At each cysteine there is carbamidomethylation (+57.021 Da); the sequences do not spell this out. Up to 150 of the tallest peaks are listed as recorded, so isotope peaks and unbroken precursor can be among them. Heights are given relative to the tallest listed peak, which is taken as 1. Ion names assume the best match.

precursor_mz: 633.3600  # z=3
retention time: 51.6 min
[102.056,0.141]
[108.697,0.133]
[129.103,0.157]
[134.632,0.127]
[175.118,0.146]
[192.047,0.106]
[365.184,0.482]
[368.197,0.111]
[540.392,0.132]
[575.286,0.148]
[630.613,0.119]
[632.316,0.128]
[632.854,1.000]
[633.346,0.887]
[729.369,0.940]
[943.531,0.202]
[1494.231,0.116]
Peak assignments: 175.118: y1 | 575.286: y6 | 729.369: y8 | 365.184: y8(2+) | 943.531: b9 | 102.056: immonium E
Best hit: MGLVETKLAIIPGGGGTQR
Confidence in the match: tentative, 60%
Lower-ranked matches: something unlisted, tentative, 40%

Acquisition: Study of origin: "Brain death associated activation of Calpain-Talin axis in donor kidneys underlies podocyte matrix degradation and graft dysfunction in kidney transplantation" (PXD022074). Origin (species): Homo sapiens. Conditions of this sample: run type: fraction series; material: kidney cortex biopsy, pooled; fraction: gel slice 18. The proteins underwent trypsin digestion. The instrument used was Q Exactive HF.